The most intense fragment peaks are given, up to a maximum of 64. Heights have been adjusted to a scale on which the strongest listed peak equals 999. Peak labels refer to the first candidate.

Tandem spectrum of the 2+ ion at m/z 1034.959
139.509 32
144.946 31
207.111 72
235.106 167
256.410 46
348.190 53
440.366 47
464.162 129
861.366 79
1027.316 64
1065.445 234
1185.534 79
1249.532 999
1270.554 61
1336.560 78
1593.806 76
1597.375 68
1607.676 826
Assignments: 1065.445 (y(9)), 1249.532 (y(11)), 1336.560 (y(12)), 1607.676 (y(15)), 861.366 (y(16) 2+), 235.106 (b(2)), 348.190 (b(3)), 1185.534 (y(11)-CH4SO), 207.111 (a(2))
Putative peptide: SFINPSSSPSPSETENM(ox)NK
Conf.: probable, 90%
Close rivals: none
Mods: oxidation on M17
Molecular formula: C85H133N23O35S
Calculated mass: 2067.9055 Da
Intensity explained: 82%
Bonds covered: 6 of 18
Stretches of unproven order: S1-F2, P5-S7, P9-S10, P11-K19

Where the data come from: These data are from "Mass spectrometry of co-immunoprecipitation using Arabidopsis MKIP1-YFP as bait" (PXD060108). The sample under study is from Arabidopsis thaliana. Sample details: strain: Col-0; extract: anti-YFP co-immunoprecipitate. The protein sample was treated with trypsin for digestion. Measurements were performed with Q Exactive as the instrument. The software merged each recognised isotope cluster into one peak at charge 1.